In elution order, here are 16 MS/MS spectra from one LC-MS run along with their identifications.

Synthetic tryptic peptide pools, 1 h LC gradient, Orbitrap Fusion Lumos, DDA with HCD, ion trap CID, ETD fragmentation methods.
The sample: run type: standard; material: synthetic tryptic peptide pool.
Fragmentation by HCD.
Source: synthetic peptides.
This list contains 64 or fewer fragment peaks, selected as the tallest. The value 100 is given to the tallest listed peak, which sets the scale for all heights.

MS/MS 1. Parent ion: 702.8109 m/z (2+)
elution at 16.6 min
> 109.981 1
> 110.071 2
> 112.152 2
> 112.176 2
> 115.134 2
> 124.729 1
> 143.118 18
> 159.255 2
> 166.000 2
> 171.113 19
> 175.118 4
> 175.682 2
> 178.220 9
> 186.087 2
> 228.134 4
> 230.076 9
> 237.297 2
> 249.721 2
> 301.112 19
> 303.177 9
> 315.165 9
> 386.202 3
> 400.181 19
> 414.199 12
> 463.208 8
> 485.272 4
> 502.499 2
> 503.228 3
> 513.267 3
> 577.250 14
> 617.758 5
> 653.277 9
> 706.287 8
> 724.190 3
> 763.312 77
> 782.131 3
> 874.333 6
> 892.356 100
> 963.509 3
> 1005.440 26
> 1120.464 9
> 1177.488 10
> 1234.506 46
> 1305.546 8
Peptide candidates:
  VAGGDIEGENC[Carbamidomethyl]GAR - 99%
Fragment matches: [(143.118, "a2"), (171.113, "b2"), (175.118, "y1"), (186.087, "int AGG"), (228.134, "b3"), (230.076, "int GGD"), (301.112, "int GEN"), (303.177, "y3"), (400.181, "b5"), (463.208, "y4"), (485.272, "a6"), (503.228, "y9(2+)"), (513.267, "b6"), (577.250, "y5"), (617.758, "y12(2+)"), (653.277, "y13(2+)"), (706.287, "y6"), (763.312, "y7"), (892.356, "y8"), (1005.440, "y9"), (1120.464, "y10"), (1177.488, "y11"), (1234.506, "y12"), (1305.546, "y13")]

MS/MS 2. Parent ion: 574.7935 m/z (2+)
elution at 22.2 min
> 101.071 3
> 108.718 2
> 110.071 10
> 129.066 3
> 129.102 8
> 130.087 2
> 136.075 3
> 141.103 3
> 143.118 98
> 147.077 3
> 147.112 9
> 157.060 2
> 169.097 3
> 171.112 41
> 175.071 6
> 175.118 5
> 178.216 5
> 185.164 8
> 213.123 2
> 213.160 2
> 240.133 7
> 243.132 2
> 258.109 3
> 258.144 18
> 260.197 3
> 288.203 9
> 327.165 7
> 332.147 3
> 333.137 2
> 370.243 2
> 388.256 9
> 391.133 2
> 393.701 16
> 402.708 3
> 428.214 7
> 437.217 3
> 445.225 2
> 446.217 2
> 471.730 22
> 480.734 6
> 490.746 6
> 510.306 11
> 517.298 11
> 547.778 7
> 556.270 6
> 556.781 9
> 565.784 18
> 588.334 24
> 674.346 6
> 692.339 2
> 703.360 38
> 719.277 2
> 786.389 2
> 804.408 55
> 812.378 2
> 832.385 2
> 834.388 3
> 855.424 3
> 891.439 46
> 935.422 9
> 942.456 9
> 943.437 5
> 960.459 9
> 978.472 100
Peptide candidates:
  GLSSTDAEQLK - 99%
Fragment matches: [(101.071, "Q immonium"), (129.102, "y1-H2O"), (130.087, "y1-NH3"), (143.118, "a2"), (147.077, "int SS-CO"), (147.112, "y1"), (157.060, "int SS-H2O"), (171.112, "b2"), (175.071, "int SS"), (240.133, "b3-H2O"), (258.109, "int EQ"), (258.144, "b3"), (260.197, "y2"), (327.165, "b4-H2O"), (370.243, "y3-H2O"), (388.256, "y3"), (393.701, "y7-H2O(2+)"), (402.708, "y7(2+)"), (428.214, "b5-H2O"), (437.217, "y8-H2O(2+)"), (480.734, "y9-H2O(2+)"), (517.298, "y4"), (565.784, "prec-H2O(2+)"), (588.334, "y5"), (703.360, "y6"), (804.408, "y7"), (891.439, "y8"), (960.459, "y9-H2O"), (978.472, "y9")]

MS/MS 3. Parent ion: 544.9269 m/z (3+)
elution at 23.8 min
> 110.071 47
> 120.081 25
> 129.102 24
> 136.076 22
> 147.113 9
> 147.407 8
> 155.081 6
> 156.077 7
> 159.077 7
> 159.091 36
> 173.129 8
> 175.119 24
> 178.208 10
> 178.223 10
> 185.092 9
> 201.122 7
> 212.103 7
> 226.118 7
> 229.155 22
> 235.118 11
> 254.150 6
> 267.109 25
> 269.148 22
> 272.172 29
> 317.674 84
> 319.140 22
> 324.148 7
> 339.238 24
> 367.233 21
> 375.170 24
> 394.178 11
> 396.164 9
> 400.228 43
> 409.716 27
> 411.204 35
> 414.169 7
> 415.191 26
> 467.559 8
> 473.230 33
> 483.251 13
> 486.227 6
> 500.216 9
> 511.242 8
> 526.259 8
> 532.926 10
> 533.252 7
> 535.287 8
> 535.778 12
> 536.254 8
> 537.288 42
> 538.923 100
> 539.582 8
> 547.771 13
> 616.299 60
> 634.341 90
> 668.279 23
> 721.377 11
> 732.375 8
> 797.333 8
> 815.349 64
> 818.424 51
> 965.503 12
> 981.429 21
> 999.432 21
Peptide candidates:
  GGTWHEFPSPHQPR - 99%
Fragment matches: [(110.071, "H immonium"), (120.081, "F immonium"), (159.077, "int GT"), (159.091, "W immonium"), (175.119, "y1"), (185.092, "int PS"), (226.118, "int QP"), (235.118, "int PH"), (267.109, "int HE"), (269.148, "y4(2+)"), (272.172, "y2"), (317.674, "y5(2+)"), (324.148, "int WH"), (400.228, "y3"), (409.716, "y7(2+)"), (473.230, "y11(3+)"), (483.251, "y8(2+)"), (500.216, "b9(2+)"), (537.288, "y4"), (538.923, "prec-H2O(3+)"), (547.771, "y9(2+)"), (616.299, "y10(2+)"), (634.341, "y5"), (668.279, "b6"), (721.377, "y6"), (797.333, "b7-H2O"), (815.349, "b7"), (818.424, "y7"), (965.503, "y8"), (981.429, "b9-H2O"), (999.432, "b9")]

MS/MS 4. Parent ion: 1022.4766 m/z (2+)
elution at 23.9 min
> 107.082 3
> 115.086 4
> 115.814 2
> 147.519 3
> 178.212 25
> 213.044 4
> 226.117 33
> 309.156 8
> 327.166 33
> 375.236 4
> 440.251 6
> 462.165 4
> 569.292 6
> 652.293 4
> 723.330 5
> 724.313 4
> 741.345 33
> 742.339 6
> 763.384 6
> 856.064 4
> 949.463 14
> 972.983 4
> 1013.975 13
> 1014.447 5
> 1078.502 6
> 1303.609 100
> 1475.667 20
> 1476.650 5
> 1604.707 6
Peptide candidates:
  PQTLEGDPGAEGEEGTTTVR - 90%
Fragment matches: [(226.117, "b2"), (309.156, "b3-H2O"), (327.166, "b3"), (375.236, "y3"), (440.251, "b4"), (569.292, "b5"), (723.330, "b7-H2O"), (724.313, "b7-NH3"), (741.345, "b7"), (742.339, "b7 M+1"), (763.384, "y7"), (949.463, "y9"), (1013.975, "prec-NH3(2+)"), (1078.502, "y10"), (1303.609, "y13"), (1475.667, "y15"), (1476.650, "y15 M+1"), (1604.707, "y16")]

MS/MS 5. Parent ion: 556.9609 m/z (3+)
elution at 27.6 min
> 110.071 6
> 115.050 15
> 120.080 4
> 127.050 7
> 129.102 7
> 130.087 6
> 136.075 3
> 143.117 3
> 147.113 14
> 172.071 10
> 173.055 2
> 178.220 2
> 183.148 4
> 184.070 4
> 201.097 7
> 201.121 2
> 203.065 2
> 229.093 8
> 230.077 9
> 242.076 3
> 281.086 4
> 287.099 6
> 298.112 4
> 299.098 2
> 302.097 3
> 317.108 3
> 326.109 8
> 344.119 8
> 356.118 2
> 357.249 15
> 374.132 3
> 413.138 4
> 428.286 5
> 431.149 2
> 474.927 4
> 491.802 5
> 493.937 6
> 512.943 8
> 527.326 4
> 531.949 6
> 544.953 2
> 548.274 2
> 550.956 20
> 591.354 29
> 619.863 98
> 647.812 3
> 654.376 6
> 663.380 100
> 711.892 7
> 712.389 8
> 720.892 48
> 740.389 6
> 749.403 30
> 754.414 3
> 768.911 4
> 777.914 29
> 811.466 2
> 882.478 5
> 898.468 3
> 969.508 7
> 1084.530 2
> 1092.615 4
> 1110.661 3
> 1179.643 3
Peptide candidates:
  GGGGDSGAGALERGVAPIK - 99%
Fragment matches: [(115.050, "b2"), (129.102, "y1-H2O"), (130.087, "y1-NH3"), (147.113, "y1"), (172.071, "b3"), (173.055, "int GD"), (201.097, "a4"), (203.065, "int DS"), (229.093, "b4"), (230.077, "int GGD"), (287.099, "int GGGD"), (317.108, "int GGDS"), (326.109, "b5-H2O"), (344.119, "b5"), (357.249, "y3"), (413.138, "b6-H2O"), (428.286, "y4"), (431.149, "b6"), (491.802, "y9(2+)"), (527.326, "y10(2+)"), (550.956, "prec-H2O(3+)"), (591.354, "y12(2+)"), (619.863, "y13(2+)"), (647.812, "b16-H2O(2+)"), (654.376, "y14-H2O(2+)"), (663.380, "y14(2+)"), (711.892, "y15-H2O(2+)"), (712.389, "y15-H2O(2+) M+1"), (720.892, "y15(2+)"), (749.403, "y16(2+)"), (768.911, "y17-H2O(2+)"), (777.914, "y17(2+)"), (1110.661, "y11")]

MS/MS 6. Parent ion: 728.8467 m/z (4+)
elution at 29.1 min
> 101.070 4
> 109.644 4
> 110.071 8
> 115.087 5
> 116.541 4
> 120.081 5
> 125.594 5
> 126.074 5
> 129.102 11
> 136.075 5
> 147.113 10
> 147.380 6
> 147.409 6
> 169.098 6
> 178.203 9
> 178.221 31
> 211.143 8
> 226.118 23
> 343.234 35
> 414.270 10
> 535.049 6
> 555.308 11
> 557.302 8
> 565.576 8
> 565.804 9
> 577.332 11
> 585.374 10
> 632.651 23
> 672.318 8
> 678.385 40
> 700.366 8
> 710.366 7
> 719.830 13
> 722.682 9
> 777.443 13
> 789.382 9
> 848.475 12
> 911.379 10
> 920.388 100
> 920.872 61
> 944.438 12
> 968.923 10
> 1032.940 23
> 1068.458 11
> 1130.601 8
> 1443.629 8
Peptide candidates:
  SEDRVELDSQSPHDEDPQAVTYAPVK - 90%
Fragment matches: [(101.070, "Q immonium"), (110.071, "H immonium"), (129.102, "y1-H2O"), (136.075, "Y immonium"), (147.113, "y1"), (169.098, "int AP"), (226.118, "int PQ"), (343.234, "y3"), (414.270, "y4"), (577.332, "y5"), (672.318, "b12(2+)"), (678.385, "y6"), (777.443, "y7"), (848.475, "y8"), (911.379, "b16-H2O(2+)"), (920.388, "b16(2+)"), (944.438, "b8"), (968.923, "b17(2+)"), (1032.940, "b18(2+)"), (1068.458, "b19(2+)")]

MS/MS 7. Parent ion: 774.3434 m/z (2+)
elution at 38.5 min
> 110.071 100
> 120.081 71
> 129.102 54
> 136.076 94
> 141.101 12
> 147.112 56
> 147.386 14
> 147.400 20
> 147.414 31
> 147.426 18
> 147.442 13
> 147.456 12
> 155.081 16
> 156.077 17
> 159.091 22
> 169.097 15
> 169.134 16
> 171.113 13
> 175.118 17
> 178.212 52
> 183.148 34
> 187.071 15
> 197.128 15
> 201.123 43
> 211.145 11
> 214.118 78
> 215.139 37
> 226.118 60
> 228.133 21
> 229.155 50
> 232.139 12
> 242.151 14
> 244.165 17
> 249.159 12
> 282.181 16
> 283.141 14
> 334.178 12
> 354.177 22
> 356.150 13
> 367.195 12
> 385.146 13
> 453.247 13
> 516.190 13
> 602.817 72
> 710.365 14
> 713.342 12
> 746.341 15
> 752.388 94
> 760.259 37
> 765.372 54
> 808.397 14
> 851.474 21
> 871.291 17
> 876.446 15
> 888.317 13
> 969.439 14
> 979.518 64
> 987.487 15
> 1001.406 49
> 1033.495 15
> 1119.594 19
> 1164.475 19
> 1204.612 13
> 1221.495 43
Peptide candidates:
  VNLGYLQDEMNDH - 99%
Fragment matches: [(110.071, "H immonium"), (136.076, "Y immonium"), (156.077, "y1"), (214.118, "b2"), (334.178, "int LGY"), (367.195, "b4-NH3"), (385.146, "y3"), (516.190, "y4"), (760.259, "y6"), (871.291, "y7-NH3"), (888.317, "y7"), (1001.406, "y8"), (1164.475, "y9"), (1221.495, "y10")]

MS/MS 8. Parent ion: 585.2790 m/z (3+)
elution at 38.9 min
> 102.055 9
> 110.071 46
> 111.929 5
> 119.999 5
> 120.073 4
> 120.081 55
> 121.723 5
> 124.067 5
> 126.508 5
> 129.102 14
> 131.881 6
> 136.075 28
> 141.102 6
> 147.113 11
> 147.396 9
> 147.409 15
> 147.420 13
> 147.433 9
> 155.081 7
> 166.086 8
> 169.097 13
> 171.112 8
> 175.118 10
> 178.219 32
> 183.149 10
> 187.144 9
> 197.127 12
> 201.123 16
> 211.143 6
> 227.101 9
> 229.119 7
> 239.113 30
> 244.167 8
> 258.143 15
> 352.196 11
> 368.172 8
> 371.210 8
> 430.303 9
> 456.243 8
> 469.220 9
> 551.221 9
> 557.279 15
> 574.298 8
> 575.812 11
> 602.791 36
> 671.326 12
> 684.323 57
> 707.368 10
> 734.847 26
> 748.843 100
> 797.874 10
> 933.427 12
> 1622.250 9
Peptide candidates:
  THLYFLHYEYEPAA - 90%
Fragment matches: [(102.055, "E immonium"), (110.071, "H immonium"), (120.081, "F immonium"), (136.075, "Y immonium"), (141.102, "int PA-CO"), (169.097, "int PA"), (227.101, "int EP"), (239.113, "b2"), (258.143, "y3"), (352.196, "b3"), (602.791, "b9(2+)"), (684.323, "b10(2+)"), (748.843, "b11(2+)")]

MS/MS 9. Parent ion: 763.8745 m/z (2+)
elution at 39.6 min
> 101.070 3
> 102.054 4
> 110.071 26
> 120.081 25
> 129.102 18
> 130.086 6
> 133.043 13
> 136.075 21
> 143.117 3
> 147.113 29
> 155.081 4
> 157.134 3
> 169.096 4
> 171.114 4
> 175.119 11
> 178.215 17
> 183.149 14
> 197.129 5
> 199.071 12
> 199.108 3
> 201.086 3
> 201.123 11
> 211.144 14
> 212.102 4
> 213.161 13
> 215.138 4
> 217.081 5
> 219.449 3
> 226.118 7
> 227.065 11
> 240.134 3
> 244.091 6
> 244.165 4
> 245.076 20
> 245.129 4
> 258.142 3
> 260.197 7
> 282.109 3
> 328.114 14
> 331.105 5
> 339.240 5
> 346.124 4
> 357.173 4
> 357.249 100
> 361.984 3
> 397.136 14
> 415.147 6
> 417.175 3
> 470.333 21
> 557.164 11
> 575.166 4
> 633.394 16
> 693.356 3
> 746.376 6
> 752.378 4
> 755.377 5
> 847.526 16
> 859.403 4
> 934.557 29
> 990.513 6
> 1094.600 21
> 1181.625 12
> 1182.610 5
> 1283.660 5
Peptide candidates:
  EDTSC[Carbamidomethyl]STIYLPLK - 99%
Fragment matches: [(102.054, "a1"), (129.102, "y1-H2O"), (130.086, "y1-NH3"), (133.043, "C(cam) immonium"), (136.075, "Y immonium"), (147.113, "y1"), (183.149, "int LP-CO"), (197.129, "int TI-H2O"), (211.144, "int LP"), (215.138, "int TI"), (217.081, "a2"), (227.065, "b2-H2O"), (245.076, "b2"), (260.197, "y2"), (328.114, "b3-H2O"), (339.240, "y3-H2O"), (346.124, "b3"), (357.249, "y3"), (415.147, "b4-H2O"), (470.333, "y4"), (633.394, "y5"), (847.526, "y7"), (934.557, "y8"), (1094.600, "y9"), (1181.625, "y10"), (1182.610, "y10 M+1")]

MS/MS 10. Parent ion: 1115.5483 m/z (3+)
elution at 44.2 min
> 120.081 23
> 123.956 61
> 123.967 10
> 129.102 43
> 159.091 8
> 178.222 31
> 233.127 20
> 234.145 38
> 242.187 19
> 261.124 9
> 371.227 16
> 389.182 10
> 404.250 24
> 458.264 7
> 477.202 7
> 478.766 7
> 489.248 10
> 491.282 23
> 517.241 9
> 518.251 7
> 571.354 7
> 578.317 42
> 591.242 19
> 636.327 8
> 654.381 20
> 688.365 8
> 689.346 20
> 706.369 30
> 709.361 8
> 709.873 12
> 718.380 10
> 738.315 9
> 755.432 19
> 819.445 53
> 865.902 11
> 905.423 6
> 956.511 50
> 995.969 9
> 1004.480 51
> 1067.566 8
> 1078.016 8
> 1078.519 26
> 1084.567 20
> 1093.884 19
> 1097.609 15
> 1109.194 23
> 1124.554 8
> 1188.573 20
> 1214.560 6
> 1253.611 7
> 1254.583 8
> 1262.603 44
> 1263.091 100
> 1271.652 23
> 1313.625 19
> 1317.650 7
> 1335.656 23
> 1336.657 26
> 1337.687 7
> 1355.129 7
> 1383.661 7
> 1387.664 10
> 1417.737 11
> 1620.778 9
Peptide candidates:
  LKESLM[Oxidation]TPGSGAFPYQSDFWQHLQSSGLSK isolated at M+2 - 98%
Fragment matches: [(120.081, "F immonium"), (129.102, "y1-H2O"), (159.091, "W immonium"), (233.127, "int LM[Oxidation]-CO"), (234.145, "y2"), (242.187, "b2"), (261.124, "int LM[Oxidation]"), (371.227, "b3"), (389.182, "int PYQ"), (404.250, "y4"), (458.264, "b4"), (477.202, "int ESLM[Oxidation]"), (478.766, "y9(2+)"), (491.282, "y5"), (517.241, "int PGSGAF"), (518.251, "int PGSGAF M+1"), (571.354, "b5"), (578.317, "y6"), (591.242, "int PYQSD"), (654.381, "b6-CH4SO"), (688.365, "y7-H2O"), (689.346, "y7-NH3"), (706.369, "y7"), (709.361, "y12(2+)"), (709.873, "y12(2+) M+1"), (718.380, "b6"), (738.315, "int PYQSDF"), (755.432, "b7-CH4SO"), (819.445, "b7"), (865.902, "y15-NH3(2+)"), (956.511, "y9"), (995.969, "y17-NH3(2+)"), (1004.480, "y17(2+)"), (1067.566, "y10-NH3"), (1078.016, "y18(2+)"), (1078.519, "y18(2+) M+1"), (1084.567, "y10"), (1109.194, "prec-NH3(3+)"), (1188.573, "b12"), (1253.611, "y11-NH3"), (1262.603, "b22(2+)"), (1263.091, "b22(2+) M+1"), (1271.652, "b13-CH4SO"), (1317.650, "b13-H2O"), (1335.656, "b13"), (1336.657, "b13 M+1"), (1417.737, "y12")]

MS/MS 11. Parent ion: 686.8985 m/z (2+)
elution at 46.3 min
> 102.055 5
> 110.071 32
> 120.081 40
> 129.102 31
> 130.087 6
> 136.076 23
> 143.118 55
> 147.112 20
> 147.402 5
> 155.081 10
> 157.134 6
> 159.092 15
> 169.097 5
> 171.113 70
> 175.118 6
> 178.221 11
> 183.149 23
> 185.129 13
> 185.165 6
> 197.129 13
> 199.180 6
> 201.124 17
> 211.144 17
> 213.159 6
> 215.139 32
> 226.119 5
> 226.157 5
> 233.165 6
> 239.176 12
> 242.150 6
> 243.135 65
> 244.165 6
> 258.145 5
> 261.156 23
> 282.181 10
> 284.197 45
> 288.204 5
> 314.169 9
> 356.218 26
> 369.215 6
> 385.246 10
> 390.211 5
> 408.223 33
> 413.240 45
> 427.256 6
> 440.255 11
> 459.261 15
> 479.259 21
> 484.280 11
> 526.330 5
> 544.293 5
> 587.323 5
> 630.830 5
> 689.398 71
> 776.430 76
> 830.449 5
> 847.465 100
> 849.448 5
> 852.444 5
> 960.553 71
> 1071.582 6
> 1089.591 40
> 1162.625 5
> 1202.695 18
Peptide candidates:
  AVLELASPLAFNK - 99%
Fragment matches: [(102.055, "E immonium"), (120.081, "F immonium"), (129.102, "y1-H2O"), (130.087, "y1-NH3"), (143.118, "a2"), (147.112, "y1"), (157.134, "int LA-CO"), (171.113, "b2"), (183.149, "int PL-CO"), (185.129, "int LA"), (185.165, "int VL-CO"), (211.144, "int PL"), (213.159, "int VL"), (215.139, "int LE-CO"), (243.135, "int LE"), (261.156, "y2"), (282.181, "int PLA"), (284.197, "b3"), (314.169, "int ELA"), (356.218, "int LEL"), (369.215, "int LASP"), (385.246, "a4"), (390.211, "y3-H2O"), (408.223, "y3"), (413.240, "b4"), (427.256, "int LELA"), (479.259, "y4"), (526.330, "b5"), (689.398, "y6"), (776.430, "y7"), (830.449, "y8-NH3"), (847.465, "y8"), (960.553, "y9"), (1071.582, "y10-H2O"), (1089.591, "y10")]

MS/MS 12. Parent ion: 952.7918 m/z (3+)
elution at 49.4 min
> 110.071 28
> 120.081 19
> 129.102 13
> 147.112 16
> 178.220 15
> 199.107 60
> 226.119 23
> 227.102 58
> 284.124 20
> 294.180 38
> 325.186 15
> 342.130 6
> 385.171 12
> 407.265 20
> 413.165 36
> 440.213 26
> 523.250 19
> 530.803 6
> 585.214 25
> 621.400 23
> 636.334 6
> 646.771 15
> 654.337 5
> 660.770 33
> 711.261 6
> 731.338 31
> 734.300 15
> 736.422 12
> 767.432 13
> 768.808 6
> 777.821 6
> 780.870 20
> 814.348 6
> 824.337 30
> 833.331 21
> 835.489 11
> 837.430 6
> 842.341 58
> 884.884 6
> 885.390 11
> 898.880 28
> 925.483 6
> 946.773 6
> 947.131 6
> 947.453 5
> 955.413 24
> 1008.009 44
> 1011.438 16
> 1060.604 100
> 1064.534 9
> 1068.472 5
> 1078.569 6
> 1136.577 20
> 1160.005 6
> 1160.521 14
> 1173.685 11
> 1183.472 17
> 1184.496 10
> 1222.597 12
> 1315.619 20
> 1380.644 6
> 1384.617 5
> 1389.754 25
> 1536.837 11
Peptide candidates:
  PEGEGDGSLPEDHFSELPQVDTILFK - 99%
Fragment matches: [(110.071, "H immonium"), (120.081, "F immonium"), (129.102, "y1-H2O"), (147.112, "y1"), (199.107, "a2"), (226.119, "int PQ"), (227.102, "b2"), (284.124, "b3"), (294.180, "y2"), (325.186, "int PQV"), (342.130, "int PED"), (385.171, "a4"), (407.265, "y3"), (413.165, "b4"), (440.213, "int PQVD"), (530.803, "y9(2+)"), (585.214, "b6"), (621.400, "y5"), (654.337, "int PQVDTI"), (660.770, "b13(2+)"), (711.261, "b8-H2O"), (734.300, "b14(2+)"), (736.422, "y6"), (768.808, "b15-H2O(2+)"), (777.821, "b15(2+)"), (814.348, "a9"), (824.337, "b9-H2O"), (833.331, "b16-H2O(2+)"), (835.489, "y7"), (842.341, "b9"), (898.880, "b17(2+)"), (946.773, "prec-H2O(3+)"), (1008.009, "y17(2+)"), (1011.438, "b19(2+)"), (1060.604, "y9"), (1064.534, "y18(2+)"), (1136.577, "y20(2+)"), (1160.005, "b22-H2O(2+)"), (1160.521, "b22-H2O(2+) M+1"), (1173.685, "y10"), (1183.472, "b12"), (1222.597, "y22(2+)"), (1315.619, "y24(2+)"), (1389.754, "y12"), (1536.837, "y13")]

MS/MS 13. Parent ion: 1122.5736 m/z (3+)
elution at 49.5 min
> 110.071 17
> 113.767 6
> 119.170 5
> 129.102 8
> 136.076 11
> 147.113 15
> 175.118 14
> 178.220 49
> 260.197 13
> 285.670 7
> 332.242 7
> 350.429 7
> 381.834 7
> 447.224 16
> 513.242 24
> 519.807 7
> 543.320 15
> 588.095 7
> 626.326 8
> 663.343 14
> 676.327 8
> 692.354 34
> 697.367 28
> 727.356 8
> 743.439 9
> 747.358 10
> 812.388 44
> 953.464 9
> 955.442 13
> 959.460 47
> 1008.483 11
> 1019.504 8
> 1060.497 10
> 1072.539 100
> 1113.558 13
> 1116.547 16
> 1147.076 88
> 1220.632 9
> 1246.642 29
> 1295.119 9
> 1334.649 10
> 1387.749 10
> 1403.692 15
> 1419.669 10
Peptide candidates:
  FLGELHDFIPGTSGYLAYHVQNEINMSAIK isolated at M+1 - 90%
Fragment matches: [(110.071, "H immonium"), (129.102, "y1-H2O"), (136.076, "Y immonium"), (147.113, "y1"), (260.197, "y2"), (447.224, "b4"), (513.242, "int LHDF"), (663.343, "y6"), (692.354, "y12(2+)"), (697.367, "b6"), (727.356, "b14-H2O(2+)"), (812.388, "b7"), (959.460, "b8"), (1019.504, "y9"), (1072.539, "b9"), (1116.547, "prec-NH3(3+)"), (1147.076, "y21(2+)"), (1246.642, "y11"), (1295.119, "b23(2+)"), (1334.649, "y24(2+)")]

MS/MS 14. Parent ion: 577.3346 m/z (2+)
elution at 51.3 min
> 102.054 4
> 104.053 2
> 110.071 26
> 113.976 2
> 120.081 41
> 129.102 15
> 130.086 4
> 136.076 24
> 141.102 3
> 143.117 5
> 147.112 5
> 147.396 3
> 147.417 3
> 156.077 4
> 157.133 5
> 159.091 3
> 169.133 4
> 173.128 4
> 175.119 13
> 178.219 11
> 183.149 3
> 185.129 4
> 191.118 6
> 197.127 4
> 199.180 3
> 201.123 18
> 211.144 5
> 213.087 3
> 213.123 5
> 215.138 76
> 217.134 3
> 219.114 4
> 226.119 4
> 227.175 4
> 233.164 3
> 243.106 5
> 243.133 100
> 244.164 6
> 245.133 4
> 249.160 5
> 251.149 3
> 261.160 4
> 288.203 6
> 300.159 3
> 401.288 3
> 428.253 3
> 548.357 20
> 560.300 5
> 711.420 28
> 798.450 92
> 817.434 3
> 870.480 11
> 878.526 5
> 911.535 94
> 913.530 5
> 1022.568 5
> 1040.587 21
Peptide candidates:
  LEISYFLLR - 99%
Fragment matches: [(102.054, "E immonium"), (120.081, "F immonium"), (136.076, "Y immonium"), (173.128, "int IS-CO"), (175.119, "y1"), (199.180, "int LL-CO"), (201.123, "int IS"), (215.138, "a2"), (227.175, "int LL"), (233.164, "int FL-CO"), (243.133, "b2"), (261.160, "int FL"), (288.203, "y2"), (401.288, "y3"), (548.357, "y4"), (711.420, "y5"), (798.450, "y6"), (911.535, "y7"), (1022.568, "y8-H2O"), (1040.587, "y8")]

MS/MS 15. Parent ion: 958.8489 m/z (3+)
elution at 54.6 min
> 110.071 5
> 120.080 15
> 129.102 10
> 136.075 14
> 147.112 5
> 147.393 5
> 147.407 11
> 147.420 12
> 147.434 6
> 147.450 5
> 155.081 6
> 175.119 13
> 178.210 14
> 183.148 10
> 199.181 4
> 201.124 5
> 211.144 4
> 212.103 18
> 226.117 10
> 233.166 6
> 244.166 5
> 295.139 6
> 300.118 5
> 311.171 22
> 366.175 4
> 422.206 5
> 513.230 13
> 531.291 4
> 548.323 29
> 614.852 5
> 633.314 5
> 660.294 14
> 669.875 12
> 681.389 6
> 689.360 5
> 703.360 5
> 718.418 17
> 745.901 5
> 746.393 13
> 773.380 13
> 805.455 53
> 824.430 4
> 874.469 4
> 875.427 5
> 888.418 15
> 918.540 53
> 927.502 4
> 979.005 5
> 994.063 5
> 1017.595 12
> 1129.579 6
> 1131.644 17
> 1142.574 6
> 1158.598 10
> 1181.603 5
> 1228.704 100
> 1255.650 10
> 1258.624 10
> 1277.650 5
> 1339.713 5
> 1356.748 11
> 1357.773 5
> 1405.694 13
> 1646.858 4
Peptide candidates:
  PGASAEFIDKLEFIQPNVISGIPIYR - 99%
Fragment matches: [(120.080, "F immonium"), (136.075, "Y immonium"), (155.081, "b2"), (175.119, "y1"), (183.148, "int IP-CO"), (201.124, "int IS"), (211.144, "int IP"), (212.103, "int PN"), (226.117, "b3"), (295.139, "b4-H2O"), (311.171, "int PNV"), (366.175, "b5-H2O"), (513.230, "b6"), (531.291, "y4-NH3"), (548.323, "y4"), (614.852, "y11(2+)"), (660.294, "b7"), (669.875, "y12-H2O(2+)"), (703.360, "b13(2+)"), (718.418, "y6"), (773.380, "b8"), (805.455, "y7"), (888.418, "b9"), (918.540, "y8"), (979.005, "b18(2+)"), (994.063, "y17(2+)"), (1017.595, "y9"), (1129.579, "b11"), (1131.644, "y10"), (1228.704, "y11"), (1258.624, "b12"), (1339.713, "y12-NH3"), (1356.748, "y12"), (1357.773, "y12 M+1"), (1405.694, "b13"), (1646.858, "b15")]

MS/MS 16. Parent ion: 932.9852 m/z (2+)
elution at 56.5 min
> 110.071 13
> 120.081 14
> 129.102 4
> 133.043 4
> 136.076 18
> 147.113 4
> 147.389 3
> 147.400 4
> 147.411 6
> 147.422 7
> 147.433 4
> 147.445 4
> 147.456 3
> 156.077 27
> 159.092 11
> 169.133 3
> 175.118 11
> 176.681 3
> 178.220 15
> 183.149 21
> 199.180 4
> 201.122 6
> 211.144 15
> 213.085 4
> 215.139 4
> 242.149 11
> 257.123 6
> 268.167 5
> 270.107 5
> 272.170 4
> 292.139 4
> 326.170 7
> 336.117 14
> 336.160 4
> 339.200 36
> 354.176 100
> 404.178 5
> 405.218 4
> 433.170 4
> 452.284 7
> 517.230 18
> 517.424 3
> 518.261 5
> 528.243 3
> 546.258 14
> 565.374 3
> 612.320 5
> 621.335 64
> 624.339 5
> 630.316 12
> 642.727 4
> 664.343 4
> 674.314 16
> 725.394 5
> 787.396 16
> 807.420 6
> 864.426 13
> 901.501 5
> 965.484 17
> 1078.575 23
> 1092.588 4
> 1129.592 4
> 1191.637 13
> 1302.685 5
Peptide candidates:
  YGDPIQILTGWPGIPTH - 99%
Fragment matches: [(110.071, "H immonium"), (136.076, "Y immonium"), (156.077, "y1"), (159.092, "W immonium"), (183.149, "int PI-CO"), (211.144, "int PI"), (213.085, "int DP"), (215.139, "int LT"), (242.149, "int IQ"), (257.123, "y2"), (268.167, "int PGI"), (270.107, "int GDP"), (326.170, "int DPI"), (336.117, "b3"), (336.160, "y3-H2O"), (339.200, "int PIQ"), (354.176, "y3"), (433.170, "b4"), (452.284, "int PIQI"), (518.261, "a5"), (528.243, "b5-H2O"), (546.258, "b5"), (565.374, "int PIQIL"), (621.335, "y6"), (674.314, "b6"), (787.396, "b7"), (807.420, "y7"), (864.426, "y8"), (965.484, "y9"), (1078.575, "y10"), (1191.637, "y11"), (1302.685, "y12-NH3")]